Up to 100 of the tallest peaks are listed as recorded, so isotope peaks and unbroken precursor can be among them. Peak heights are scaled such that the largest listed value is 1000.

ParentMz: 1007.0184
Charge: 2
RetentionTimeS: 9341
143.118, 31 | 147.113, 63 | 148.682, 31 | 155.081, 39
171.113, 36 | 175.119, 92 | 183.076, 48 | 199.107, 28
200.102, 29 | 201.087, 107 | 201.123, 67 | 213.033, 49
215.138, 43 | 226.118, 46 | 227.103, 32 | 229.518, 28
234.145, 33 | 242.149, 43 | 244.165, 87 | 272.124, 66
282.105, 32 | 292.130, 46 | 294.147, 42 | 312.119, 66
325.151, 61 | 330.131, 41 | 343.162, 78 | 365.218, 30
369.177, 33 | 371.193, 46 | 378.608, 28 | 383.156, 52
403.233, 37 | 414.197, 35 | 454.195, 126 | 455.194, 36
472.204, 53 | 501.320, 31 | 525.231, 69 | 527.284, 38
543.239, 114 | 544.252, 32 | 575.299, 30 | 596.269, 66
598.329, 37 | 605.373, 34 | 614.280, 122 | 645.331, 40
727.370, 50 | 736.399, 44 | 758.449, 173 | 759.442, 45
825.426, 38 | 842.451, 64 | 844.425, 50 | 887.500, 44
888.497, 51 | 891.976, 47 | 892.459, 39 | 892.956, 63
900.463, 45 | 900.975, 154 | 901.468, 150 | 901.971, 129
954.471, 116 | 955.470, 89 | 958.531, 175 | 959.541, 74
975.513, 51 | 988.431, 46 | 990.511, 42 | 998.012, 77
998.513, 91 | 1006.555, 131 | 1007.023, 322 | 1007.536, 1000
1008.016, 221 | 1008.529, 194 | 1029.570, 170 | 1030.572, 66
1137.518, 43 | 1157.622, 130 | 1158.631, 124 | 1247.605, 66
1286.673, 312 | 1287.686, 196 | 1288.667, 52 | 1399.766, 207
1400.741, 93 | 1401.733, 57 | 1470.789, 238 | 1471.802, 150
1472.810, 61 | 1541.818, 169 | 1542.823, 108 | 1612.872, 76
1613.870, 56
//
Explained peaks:
147.113: y1
183.076: b2-H2O
200.102: int(QA)
201.087: b2
201.123: int(SL)
215.138: int(LT)
244.165: y2
272.124: int(AEA)
312.119: b3-H2O
330.131: b3
343.162: int(AEAA)
371.193: int(LEQ)
383.156: b4-H2O
454.195: b5-H2O
455.194: b5-H2O iso1
472.204: b5
501.320: y4
525.231: b6-H2O
543.239: b6
596.269: b7-H2O
614.280: b7
727.370: b8
758.449: y7
842.451: y17^2
887.500: y8
958.531: y9
959.541: y9 iso1
998.012: prec-H2O^2
998.513: prec-H2O^2 iso1
1007.023: prec^2
1029.570: y10
1030.572: y10 iso1
1157.622: y11
1158.631: y11 iso1
1286.673: y12
1287.686: y12 iso1
1399.766: y13
1470.789: y14
1471.802: y14 iso1
1472.810: y14 iso2
1541.818: y15
1542.823: y15 iso1
1612.872: y16
1613.870: y16 iso1
Proposed peptide: EAEAAAALEQAAEGSLTRPK, 99%
Modifications: none; Theoretical neutral mass: 2012.0174 Da; Error: +2.4 ppm; Bonds covered: 15 of 19; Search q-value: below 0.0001; Protein match: Complexin-1 (cplx1, A0A8M2BKM7); Location: 79-98; Precursor neutral mass: 2012.022 Da

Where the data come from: The sample originates from Danio rerio. The sample: material: whole brain homogenate. The proteins underwent trypsin digestion. The measurements were made on Q Exactive.